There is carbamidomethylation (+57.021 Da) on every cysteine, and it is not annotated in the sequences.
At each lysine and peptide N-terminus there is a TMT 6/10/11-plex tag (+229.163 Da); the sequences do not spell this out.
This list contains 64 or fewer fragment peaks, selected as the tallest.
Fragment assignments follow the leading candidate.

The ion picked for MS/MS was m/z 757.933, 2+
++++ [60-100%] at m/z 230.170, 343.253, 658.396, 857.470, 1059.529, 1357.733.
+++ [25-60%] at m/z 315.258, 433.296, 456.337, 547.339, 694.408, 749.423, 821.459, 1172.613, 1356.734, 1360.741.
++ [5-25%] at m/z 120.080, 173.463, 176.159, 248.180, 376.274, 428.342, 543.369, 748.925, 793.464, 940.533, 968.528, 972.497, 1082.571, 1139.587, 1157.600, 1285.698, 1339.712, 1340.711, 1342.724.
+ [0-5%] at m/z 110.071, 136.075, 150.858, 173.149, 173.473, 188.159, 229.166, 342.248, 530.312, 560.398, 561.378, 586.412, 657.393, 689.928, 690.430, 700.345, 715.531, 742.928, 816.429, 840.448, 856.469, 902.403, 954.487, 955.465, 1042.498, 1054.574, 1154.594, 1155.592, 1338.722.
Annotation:
| m/z | ion |
|---|---|
| 230.17 | tag ion |
| 658.40 | b4 |
| 343.25 | b1 |
| 857.47 | y5 |
| 1059.53 | y7 |
| 1172.61 | y8 |
| 456.34 | b2 |
| 749.42 | precursor-NH3++ |
| 315.26 | a1 |
| 547.34 | y3 |
| 694.41 | y4 |
| 433.30 | y2 |
| 821.46 | b5 |
| 748.93 | precursor-H2O++ |
| 376.27 | y1 |
| 972.50 | y6 |
| 968.53 | b6 |
| 543.37 | b3 |
| 1082.57 | b7 |
| 428.34 | a2 |
| 793.46 | a5 |
| 1139.59 | b8 |
| 940.53 | a6 |
| 120.08 | immonium F |
| 1042.50 | y7-NH3 |
| 136.08 | immonium Y |
| 530.31 | y3-NH3 |
| 840.45 | y5-NH3 |
| 955.47 | y6-NH3 |
| 1155.59 | y8-NH3 |
| 1054.57 | a7 |
| 954.49 | y6-H2O |
| 1154.59 | y8-H2O |
Potential peptides: {"LISDYFNGK": 0.99}
Modifications: only the fixed ones
Monoisotopic mass: 1513.8546 Da
Intensity explained: 73%
From protein: Heat shock protein 70-like protein (CTHT_0007430, G0RYP6)
Protein positions: 347-355
Observed mass: 1513.851 Da
Order taken from the database: none

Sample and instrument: This one is from Thermochaetoides thermophila. Recorded for this sample: strain: CGMCC 3.17990; material: mycelium; medium: CCM medium; time: 3 days growth; temperature: 30, 50 and 55 °C mixed in one TMT set; fraction: 17. Cleavage enzyme: trypsin. Fragmentation by HCD; spectra measured on Q Exactive Plus.